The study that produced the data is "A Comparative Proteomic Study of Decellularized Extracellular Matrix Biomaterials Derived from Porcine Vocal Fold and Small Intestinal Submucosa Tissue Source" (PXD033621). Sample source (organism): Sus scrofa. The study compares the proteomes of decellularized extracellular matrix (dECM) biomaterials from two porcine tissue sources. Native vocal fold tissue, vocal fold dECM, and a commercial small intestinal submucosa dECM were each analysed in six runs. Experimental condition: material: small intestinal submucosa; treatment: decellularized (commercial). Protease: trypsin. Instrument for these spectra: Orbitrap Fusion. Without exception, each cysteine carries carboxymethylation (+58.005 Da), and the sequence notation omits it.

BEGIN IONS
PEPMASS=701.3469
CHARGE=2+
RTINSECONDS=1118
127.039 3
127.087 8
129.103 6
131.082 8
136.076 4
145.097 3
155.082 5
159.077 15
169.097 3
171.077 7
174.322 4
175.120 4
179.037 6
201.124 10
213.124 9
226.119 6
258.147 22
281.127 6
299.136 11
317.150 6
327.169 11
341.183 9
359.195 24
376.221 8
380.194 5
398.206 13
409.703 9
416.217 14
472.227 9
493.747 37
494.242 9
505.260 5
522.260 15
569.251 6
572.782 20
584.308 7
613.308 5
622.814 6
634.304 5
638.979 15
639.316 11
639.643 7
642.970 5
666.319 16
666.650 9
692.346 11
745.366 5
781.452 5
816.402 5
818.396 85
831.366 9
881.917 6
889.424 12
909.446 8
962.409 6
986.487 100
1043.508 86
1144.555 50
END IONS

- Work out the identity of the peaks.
  - 127.087: internal-GP-CO
- 129.103: y1-H2O
- 131.082: a2
- 155.082: internal-GP
- 159.077: b2
- 169.097: internal-PA
- 201.124: internal-VT
- 226.119: internal-GPA
- 258.147: b3
- 327.169: internal-TGPA
- 341.183: b4-H2O
- 359.195: b4
- 376.221: y4
- 398.206: b5-H2O
- 409.703: y8 2+
- 416.217: b5
- 493.747: y10 2+
- 505.260: y5
- 522.260: y11 2+
- 572.782: y12 2+
- 584.308: b7
- 613.308: y13-H2O 2+
- 634.304: y6
- 692.346: precursor-H2O 2+
- 818.396: y8
- 889.424: y9
- 986.487: y10
- 1043.508: y11
- 1144.555: y12

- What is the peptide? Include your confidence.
  SAVTGPAPSEEAGTK [0.99]